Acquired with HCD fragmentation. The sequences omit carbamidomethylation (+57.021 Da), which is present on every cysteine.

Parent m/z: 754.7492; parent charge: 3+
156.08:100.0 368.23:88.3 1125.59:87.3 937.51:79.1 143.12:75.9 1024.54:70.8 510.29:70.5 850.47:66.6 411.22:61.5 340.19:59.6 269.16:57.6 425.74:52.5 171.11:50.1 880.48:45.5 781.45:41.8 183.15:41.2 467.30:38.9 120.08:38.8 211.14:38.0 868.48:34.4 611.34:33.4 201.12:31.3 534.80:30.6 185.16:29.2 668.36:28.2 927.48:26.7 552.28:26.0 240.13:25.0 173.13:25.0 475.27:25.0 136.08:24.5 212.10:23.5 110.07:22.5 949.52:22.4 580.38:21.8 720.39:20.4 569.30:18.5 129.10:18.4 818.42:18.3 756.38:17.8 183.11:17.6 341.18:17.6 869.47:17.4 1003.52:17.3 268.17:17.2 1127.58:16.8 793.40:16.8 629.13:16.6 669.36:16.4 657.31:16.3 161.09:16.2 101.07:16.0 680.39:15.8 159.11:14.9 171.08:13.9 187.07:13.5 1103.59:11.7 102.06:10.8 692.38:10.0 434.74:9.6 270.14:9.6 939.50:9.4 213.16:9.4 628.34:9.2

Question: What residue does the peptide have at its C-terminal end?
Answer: Histidine (H).

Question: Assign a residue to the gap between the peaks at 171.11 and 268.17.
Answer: The separation is 97.06, consistent with proline (P) at residue mass 97.05.

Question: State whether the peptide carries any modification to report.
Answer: None to report.

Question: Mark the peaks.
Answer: imm Q (101.07), imm E (102.06), imm H (110.07), a2 (143.12), y1 (156.08), b2 (171.11), VT-CO internal (173.13), VT-H2O internal (183.11), PL-CO internal (183.15), LV-CO internal (185.16), VT internal (201.12), PL internal (211.14), LV internal (213.16), b3 (268.17), y2 (269.16), PLE internal (340.19), y3 (368.23), PLEA internal (411.22), y4 (467.30), b5 (510.29), y5 (580.38), PLEAVT internal (611.34), b7 (680.39), b8 (781.45), y8 (880.48), y9 (937.51), y10 (1024.54), y11 (1125.59)

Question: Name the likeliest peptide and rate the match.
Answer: AVPLEAVTGLSVTSGGDQLVVLH (0.99)

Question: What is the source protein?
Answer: Unconventional myosin-Ig (MYO1G, B0I1T2), residues 910 to 932.